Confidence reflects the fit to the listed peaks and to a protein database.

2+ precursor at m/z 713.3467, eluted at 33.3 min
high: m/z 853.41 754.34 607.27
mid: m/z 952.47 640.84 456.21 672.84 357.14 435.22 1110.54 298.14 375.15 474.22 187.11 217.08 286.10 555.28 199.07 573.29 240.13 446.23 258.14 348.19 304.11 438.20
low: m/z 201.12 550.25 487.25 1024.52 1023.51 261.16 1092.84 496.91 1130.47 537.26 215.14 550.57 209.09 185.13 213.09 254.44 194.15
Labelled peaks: y2+ 261.16; y3+ 348.19; y4+ 435.22; y5+ 550.25; y6+ 607.27; y7+ 754.34; y8+ 853.41; y9+ 952.47; y10+ 1023.51; y11+ 1110.54; b2+ 187.11; b5+ 474.22; b6+ 573.29; b3-H2O+ 298.14; b5-H2O+ 456.21; b6-H2O+ 555.28; a5+ 446.23; SE-H2O internal 199.07; SE internal 217.08; SAV-H2O internal 240.13; SAV internal 258.14; SES-H2O internal 286.10; SES internal 304.11; SESA internal 375.15; y10+ iso1 1024.52
Best candidate: VSESAVVFGDSSNK
Est. probability: 99%
Alternatives: none
Modifications: none | Chemical formula: C60H96N16O24 | Explained intensity: 72% | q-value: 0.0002 | Protein match: site-specific DNA-methyltransferase (cytosine-N(4)-specific) (CT1913, Q8KB76) | Residues: 215-228 | Protein's organism: Chlorobaculum tepidum | Neutral mass: 1424.679 Da

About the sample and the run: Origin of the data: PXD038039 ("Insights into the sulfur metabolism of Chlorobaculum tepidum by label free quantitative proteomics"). Sampled organism(s): Chlorobaculum tepidum TLS. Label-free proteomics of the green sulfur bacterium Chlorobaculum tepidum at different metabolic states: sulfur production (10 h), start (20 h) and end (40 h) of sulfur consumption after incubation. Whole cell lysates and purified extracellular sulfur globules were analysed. Conditions of this sample: material: extracellular sulfur globules; time: 40 hours post incubation. Digestion was done with trypsin. Fragmented by HCD.